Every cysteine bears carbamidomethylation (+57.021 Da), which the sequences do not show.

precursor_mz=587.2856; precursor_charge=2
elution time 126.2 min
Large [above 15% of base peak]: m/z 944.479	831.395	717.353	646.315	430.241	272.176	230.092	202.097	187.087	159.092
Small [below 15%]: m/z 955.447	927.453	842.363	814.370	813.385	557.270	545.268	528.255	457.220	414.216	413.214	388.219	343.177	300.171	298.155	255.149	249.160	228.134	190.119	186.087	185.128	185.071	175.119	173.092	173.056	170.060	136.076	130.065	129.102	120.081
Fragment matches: {"230.09": "b1", "430.24": "y4", "831.40": "y8", "159.09": "imm W", "944.48": "y9", "646.32": "y6", "202.10": "a1", "717.35": "y7", "343.18": "b2", "814.37": "y8-NH3", "545.27": "y5", "228.13": "internal IN", "927.45": "y9-NH3", "457.22": "b3", "175.12": "y1", "528.26": "b4", "186.09": "internal NA", "173.09": "internal AT", "813.39": "y8-H2O", "413.21": "y4-NH3"}
Top candidate: [+43.0058]-WINATDPSAR (very strong)
Modified residues: carbamylation on the N-terminus
Formula: C50H76N16O17
Precursor error: -0.7 ppm
Backbone bonds with an ion: 7 of 9
Protein match: Asparagine synthetase [glutamine-hydrolyzing] (ASNS, P08243)
Residues: 541-550
Residues whose order the peaks leave open: P7-A9

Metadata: organism=Homo sapiens. Sample details: material: cells; strain: 143B.TK- and its rho0 derivative (mixed); method: SILAC labelling, Q Exactive; silac mix: rho0 cells versus parental 143B.TK- cells. Protease for the digest: trypsin. Peptide fragmentation: HCD.